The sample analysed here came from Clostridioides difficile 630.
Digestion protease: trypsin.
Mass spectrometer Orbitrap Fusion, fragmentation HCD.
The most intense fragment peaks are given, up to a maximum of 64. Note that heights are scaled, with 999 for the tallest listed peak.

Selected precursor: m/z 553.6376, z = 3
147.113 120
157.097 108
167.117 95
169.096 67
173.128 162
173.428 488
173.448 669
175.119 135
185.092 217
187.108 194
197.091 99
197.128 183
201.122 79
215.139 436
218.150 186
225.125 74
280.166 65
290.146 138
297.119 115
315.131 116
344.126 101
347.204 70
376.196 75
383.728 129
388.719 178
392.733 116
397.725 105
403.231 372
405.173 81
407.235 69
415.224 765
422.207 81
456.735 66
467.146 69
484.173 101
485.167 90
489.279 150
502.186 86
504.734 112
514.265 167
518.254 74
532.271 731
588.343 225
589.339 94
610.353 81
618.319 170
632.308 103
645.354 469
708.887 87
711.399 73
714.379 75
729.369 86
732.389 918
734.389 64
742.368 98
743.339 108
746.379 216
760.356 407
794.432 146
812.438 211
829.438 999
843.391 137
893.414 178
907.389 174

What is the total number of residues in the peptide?
Length: 15 residues.

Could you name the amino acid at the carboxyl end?
That is lysine (K).

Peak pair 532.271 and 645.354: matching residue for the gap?
Observed 113.083, residue mass 113.084, matched to leucine or isoleucine (L/I).

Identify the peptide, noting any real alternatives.
EIKKETTPSIEGQAK
Match probability: 0.99

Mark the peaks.
147.113 = y1, 157.097 = int. PS-28, 185.092 = int. PS, 201.122 = y2-17, 215.139 = a2, 218.150 = y2, 225.125 = b2-18, 297.119 = int. EGQ-18, 315.131 = int. EGQ, 403.231 = y4, 415.224 = y8(2+), 514.265 = y5-18, 532.271 = y5, 610.353 = b5-18, 645.354 = y6, 708.887 = y13(2+), 711.399 = b6-18, 714.379 = y7-18, 732.389 = y7, 829.438 = y8

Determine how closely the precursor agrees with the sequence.
m/z (calc) = 553.6368; error = +1.4 ppm.

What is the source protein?
UDP-N-acetylglucosamine--N-acetylmuramyl-(pentapeptide) pyrophosphoryl-undecaprenol N-acetylglucosamine transferase (murG, Q182Y6), residues 388 to 402.

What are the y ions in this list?
y1, y2, y4, y5, y6, y7, y8 and y13.